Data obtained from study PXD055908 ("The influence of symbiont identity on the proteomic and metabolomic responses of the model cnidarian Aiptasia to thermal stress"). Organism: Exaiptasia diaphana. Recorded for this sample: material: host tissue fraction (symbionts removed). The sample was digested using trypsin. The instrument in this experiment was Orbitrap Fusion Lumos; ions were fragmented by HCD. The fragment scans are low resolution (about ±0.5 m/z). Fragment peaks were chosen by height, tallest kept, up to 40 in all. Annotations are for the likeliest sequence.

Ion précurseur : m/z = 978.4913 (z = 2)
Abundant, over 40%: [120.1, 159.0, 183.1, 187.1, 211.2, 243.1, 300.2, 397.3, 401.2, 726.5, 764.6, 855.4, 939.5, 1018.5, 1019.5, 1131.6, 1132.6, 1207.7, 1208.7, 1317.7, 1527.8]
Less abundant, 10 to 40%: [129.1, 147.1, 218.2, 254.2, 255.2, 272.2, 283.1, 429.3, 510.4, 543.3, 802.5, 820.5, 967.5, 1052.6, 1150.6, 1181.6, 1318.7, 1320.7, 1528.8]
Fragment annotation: y1 +K = 147.1, y2 +A = 218.2, y6 = 726.5, y7 +E = 855.4, y8 +Y = 1018.5, y9 +I = 1131.6, y10 +W = 1317.7, y12 +PL = 1527.8, y12 2+ = 764.6, b2 +GE = 187.1, b3 +I = 300.2, b4 +E = 429.3, y1-H2O = 129.1, b3-NH3 = 283.1, a3 = 272.2, a4 = 401.2, y8 M+1 = 1019.5, y9 M+1 = 1132.6, y10 M+1 = 1318.7, y12 M+1 = 1528.8
ID: GEIEPLWIYEHIEEAK
Probability: 99%
Also possible: none
Error: +0.2 ppm; Bonds covered: 10 of 15; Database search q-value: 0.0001; Source protein: SAM domain-containing protein (A0A913XER8); Protein positions: 210-225; Organism: Exaiptasia diaphana; Precursor neutral mass: 1954.968 Da; Stretches of unproven order: G1-E2, P5-L6, H11-E14